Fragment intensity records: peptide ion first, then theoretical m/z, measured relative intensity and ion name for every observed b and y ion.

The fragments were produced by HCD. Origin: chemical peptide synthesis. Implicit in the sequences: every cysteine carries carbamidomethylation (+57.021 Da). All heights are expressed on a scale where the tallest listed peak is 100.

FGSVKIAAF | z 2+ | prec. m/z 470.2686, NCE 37
166.09; 100 "y1"
205.10; 39 "b2"
237.12; 22 "y2"
292.13; 18 "b3"
308.16; 2 "y3"
391.20; 5 "b4"
421.24; 2 "y4"
519.29; 5 "b5"
549.34; 18 "y5"
632.38; 8 "b6"
648.41; 3 "y6"
703.41; 11 "b7"
735.44; 3 "y7"
774.45; 4 "b8"
792.46; 6 "y8"

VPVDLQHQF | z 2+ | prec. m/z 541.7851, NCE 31
166.09; 17 "y1"
197.13; 48 "b2"
294.14; 10 "y2"
431.20; 30 "y3"
459.25; 8 "b8 2+"
492.25; 100 "y8 2+"
559.26; 11 "y4"
672.35; 16 "y5"
787.37; 76 "y6"
886.44; 47 "y7"
983.49; 28 "y8"

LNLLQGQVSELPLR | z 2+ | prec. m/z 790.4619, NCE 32
175.12; 7 "y1"
228.13; 100 "b2"
288.20; 1 "y2"
341.22; 73 "b3"
385.26; 32 "y3"
454.30; 7 "b4"
498.34; 17 "y4"
563.81; 1 "y10 2+"
582.36; 3 "b5"
620.36; 1 "y11 2+"
627.38; 5 "y5"
639.38; 2 "b6"
676.90; 1 "y12 2+"
714.41; 27 "y6"
767.44; 1 "b7"
813.48; 17 "y7"
866.51; 1 "b8"
941.54; 8 "y8"
953.54; 1 "b9"
998.56; 58 "y9"
1082.58; 1 "b10"
1126.62; 46 "y10"
1195.67; 1 "b11"
1239.71; 18 "y11"
1352.79; 4 "y12"
1466.83; 1 "y13"

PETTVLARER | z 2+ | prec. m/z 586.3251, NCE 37
175.12; 100 "y1"
227.10; 86 "b2"
304.16; 12 "y2"
328.15; 34 "b3"
473.28; 71 "y8 2+"
531.30; 15 "y4"
537.80; 25 "y9 2+"
644.38; 25 "y5"
743.45; 22 "y6"
844.50; 16 "y7"
945.55; 34 "y8"
1074.59; 27 "y9"

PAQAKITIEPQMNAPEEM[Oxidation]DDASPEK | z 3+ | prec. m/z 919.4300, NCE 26
147.11; 8 "y1"
297.16; 19 "b3"
368.19; 13 "b4"
373.21; 28 "y3"
460.24; 14 "y4"
589.33; 37 "b11 2+"
609.37; 14 "b6"
632.26; 67 "y11 2+"
646.30; 8 "y6"
654.85; 11 "b12 2+"
667.77; 13 "y12 2+"
711.87; 24 "b13 2+"
747.39; 30 "b14 2+"
790.32; 10 "y14 2+"
823.50; 18 "b8"
902.87; 31 "y16 2+"
952.55; 66 "b9"
1192.54; 31 "b22 2+"
1263.50; 100 "y11"
1334.54; 14 "y12"
1493.78; 17 "b14"

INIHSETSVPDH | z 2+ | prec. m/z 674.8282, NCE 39
156.08; 100 "y1"
228.13; 33 "b2"
271.10; 28 "y2"
341.22; 2 "b3"
368.16; 67 "y3"
398.20; 1 "b7 2+"
467.22; 4 "y4"
478.28; 9 "b4"
504.72; 4 "y9 2+"
554.26; 1 "y5"
561.26; 1 "y10 2+"
565.31; 5 "b5"
618.29; 1 "y11 2+"
655.30; 2 "y6"
694.35; 3 "b6"
784.35; 1 "y7"
795.40; 2 "b7"
871.38; 3 "y8"
882.43; 1 "b8"
1008.44; 1 "y9"

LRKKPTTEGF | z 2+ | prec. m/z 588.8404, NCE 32
166.09; 16 "y1"
223.11; 13 "y2"
413.27; 29 "b7 2+"
477.79; 100 "b8 2+"
506.30; 48 "b9 2+"
526.38; 49 "b4"
651.30; 35 "y6"
907.49; 11 "y8"

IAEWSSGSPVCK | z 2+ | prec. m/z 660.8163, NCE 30
147.11; 15 "y1"
185.13; 61 "b2"
307.14; 31 "y2"
314.17; 44 "b3"
406.21; 2 "y3"
411.19; 2 "y8 2+"
500.25; 7 "b4"
503.26; 48 "y4"
568.76; 2 "y10 2+"
587.28; 4 "b5"
590.30; 10 "y5"
604.27; 1 "y11 2+"
647.32; 32 "y6"
734.35; 50 "y7"
821.38; 100 "y8"
1007.46; 49 "y9"
1136.50; 26 "y10"
1207.54; 18 "y11"

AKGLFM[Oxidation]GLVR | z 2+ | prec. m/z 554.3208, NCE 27
175.12; 12 "y1"
200.14; 56 "b2"
257.16; 6 "b3"
274.19; 4 "y2"
369.70; 3 "y6 2+"
370.24; 11 "b4"
387.27; 1 "y3"
417.73; 1 "b8 2+"
426.24; 1 "y7 2+"
444.29; 10 "y4"
454.75; 3 "y8 2+"
517.31; 5 "b5"
518.80; 44 "y9 2+"
591.33; 14 "y5"
664.35; 2 "b6"
721.37; 3 "b7"
738.40; 38 "y6"
834.45; 2 "b8"
851.48; 9 "y7"
908.50; 100 "y8"
933.52; 4 "b9"
1036.60; 1 "y9"

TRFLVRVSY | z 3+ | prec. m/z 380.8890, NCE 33
182.08; 71 "y1"
258.16; 56 "b2"
269.11; 13 "y2"
387.24; 100 "b6 2+"
405.22; 37 "b3"
436.78; 7 "b7 2+"
480.29; 20 "b8 2+"
518.31; 32 "b4"
524.28; 52 "y4"
617.38; 17 "b5"
623.35; 45 "y5"

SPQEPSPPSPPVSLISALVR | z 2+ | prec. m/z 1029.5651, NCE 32
175.12; 5 "y1"
185.09; 9 "b2"
274.19; 3 "y2"
313.15; 12 "b3"
387.27; 2 "y3"
442.19; 45 "b4"
539.25; 4 "b5"
545.34; 6 "y5"
576.36; 16 "y11 2+"
626.28; 13 "b6"
658.42; 4 "y6"
668.40; 2 "y13 2+"
716.93; 100 "y14 2+"
723.33; 3 "b7"
771.51; 2 "y7"
808.97; 10 "y16 2+"
858.54; 4 "y8"
873.49; 2 "y17 2+"
907.42; 5 "b9"
986.05; 3 "y19 2+"
1054.66; 6 "y10"
1151.71; 41 "y11"
1238.75; 6 "y12"
1335.80; 17 "y13"
1432.85; 45 "y14"
1519.88; 6 "y15"
1616.94; 38 "y16"